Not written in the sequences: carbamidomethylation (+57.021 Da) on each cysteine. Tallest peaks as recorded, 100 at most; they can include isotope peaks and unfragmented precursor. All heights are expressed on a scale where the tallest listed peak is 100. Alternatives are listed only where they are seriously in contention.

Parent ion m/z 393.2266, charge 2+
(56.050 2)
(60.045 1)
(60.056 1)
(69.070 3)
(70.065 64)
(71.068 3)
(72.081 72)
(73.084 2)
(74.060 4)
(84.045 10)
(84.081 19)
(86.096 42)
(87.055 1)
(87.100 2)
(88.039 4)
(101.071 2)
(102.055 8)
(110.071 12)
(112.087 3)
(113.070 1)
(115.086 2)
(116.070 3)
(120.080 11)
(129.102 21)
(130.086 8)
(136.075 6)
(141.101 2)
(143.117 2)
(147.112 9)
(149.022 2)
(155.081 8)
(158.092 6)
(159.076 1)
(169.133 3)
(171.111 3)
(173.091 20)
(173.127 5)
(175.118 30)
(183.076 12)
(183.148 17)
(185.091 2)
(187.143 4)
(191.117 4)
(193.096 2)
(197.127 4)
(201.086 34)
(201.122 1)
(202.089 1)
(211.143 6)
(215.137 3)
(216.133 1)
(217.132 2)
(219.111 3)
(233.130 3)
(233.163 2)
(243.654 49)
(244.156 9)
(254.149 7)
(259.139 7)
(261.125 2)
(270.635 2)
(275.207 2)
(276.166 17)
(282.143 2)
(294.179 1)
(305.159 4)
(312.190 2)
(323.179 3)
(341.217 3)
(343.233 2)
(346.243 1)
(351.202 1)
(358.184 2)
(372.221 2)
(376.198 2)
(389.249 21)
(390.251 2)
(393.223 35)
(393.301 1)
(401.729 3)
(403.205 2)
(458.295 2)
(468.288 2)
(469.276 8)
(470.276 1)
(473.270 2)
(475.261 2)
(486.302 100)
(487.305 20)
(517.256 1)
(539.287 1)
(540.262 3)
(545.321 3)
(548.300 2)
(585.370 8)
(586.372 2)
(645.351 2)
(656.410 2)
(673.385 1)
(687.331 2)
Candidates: {"EAVPITR": "85%"}
Modified residues: none
Calculated monoisotopic mass: 784.4443 Da
Error: -7.2 ppm
Backbone bonds with an ion: 6 of 6
Measured neutral mass: 784.439 Da
Residues whose order the peaks leave open: none
Explained peaks: 70.065 = imm(P) | 71.068 = imm(P) isotope | 72.081 = imm(V) | 73.084 = imm(V) isotope | 74.060 = imm(T) | 84.045 = imm(E-H2O) | 86.096 = imm(L/I) | 87.100 = imm(L/I) isotope | 102.055 = a1 | 112.087 = imm(R-NH3) | 143.117 = internal-AV-CO | 158.092 = y1-NH3 | 169.133 = internal-VP-CO | 171.111 = internal-AV | 173.091 = a2 | 175.118 = y1 | 183.076 = b2-H2O | 183.148 = internal-PI-CO | 187.143 = internal-IT-CO | 197.127 = internal-VP | 201.086 = b2 | 202.089 = b2 isotope | 211.143 = internal-PI | 215.137 = internal-IT | 243.654 = y4 2+ | 244.156 = y4 2+ isotope | 259.139 = y2-NH3 | 276.166 = y2 | 282.143 = b3-H2O | 294.179 = internal-PIT-H2O | 312.190 = internal-PIT | 372.221 = y3-NH3 | 389.249 = y3 | 390.251 = y3 isotope | 468.288 = y4-H2O | 469.276 = y4-NH3 | 470.276 = y4-NH3 isotope | 486.302 = y4 | 487.305 = y4 isotope | 585.370 = y5 | 586.372 = y5 isotope | 656.410 = y6

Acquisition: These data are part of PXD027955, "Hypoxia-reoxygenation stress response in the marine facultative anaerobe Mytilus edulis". Source organism: Mytilus edulis. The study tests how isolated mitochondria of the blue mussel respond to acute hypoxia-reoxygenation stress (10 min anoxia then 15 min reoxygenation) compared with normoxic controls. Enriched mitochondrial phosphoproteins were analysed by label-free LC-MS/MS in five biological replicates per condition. Sample conditions: material: digestive gland mitochondria; extract: phosphoprotein enrichment; treatment: hypoxia-reoxygenation (10 min anoxia, 15 min reoxygenation). Enzymatic digestion was performed using trypsin. The measurements were made on Q Exactive.